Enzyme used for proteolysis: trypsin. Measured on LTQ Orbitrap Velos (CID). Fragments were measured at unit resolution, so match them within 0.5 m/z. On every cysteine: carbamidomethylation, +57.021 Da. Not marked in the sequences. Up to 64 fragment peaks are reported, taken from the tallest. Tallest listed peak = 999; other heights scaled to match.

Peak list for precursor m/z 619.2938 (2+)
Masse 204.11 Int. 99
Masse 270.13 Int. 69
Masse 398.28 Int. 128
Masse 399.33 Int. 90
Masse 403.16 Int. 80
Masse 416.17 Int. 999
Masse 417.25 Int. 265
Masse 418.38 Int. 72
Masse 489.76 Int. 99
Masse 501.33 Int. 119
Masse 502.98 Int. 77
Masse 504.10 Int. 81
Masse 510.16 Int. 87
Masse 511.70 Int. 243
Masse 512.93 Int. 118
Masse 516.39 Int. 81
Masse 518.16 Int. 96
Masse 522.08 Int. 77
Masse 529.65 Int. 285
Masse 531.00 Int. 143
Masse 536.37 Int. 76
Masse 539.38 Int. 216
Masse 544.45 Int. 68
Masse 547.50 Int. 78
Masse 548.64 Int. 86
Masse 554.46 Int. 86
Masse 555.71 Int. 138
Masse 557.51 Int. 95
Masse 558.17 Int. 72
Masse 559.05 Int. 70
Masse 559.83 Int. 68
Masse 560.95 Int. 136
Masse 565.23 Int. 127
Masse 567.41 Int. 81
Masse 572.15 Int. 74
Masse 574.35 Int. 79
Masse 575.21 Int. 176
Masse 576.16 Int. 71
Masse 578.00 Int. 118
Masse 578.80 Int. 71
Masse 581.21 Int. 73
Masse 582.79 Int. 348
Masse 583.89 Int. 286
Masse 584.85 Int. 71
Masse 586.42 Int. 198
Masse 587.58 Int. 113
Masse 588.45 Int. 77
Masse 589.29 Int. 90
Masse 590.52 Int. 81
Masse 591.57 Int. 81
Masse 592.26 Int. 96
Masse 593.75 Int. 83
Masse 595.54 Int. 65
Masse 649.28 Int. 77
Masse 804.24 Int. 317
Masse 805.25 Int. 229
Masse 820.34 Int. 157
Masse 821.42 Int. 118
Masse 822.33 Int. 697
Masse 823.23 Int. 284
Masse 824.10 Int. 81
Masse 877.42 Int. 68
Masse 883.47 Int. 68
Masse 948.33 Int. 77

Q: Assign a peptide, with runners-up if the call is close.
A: AFAQSM[Oxidation]GIPDGK 0.99

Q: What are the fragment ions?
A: 204.11 is y2, 416.17 is y4, 417.25 is y4 isotope, 510.16 is y10++, 586.42 is y6, 804.24 is b8-H2O, 820.34 is y8, 822.33 is b8, 823.23 is b8 isotope, 948.33 is y9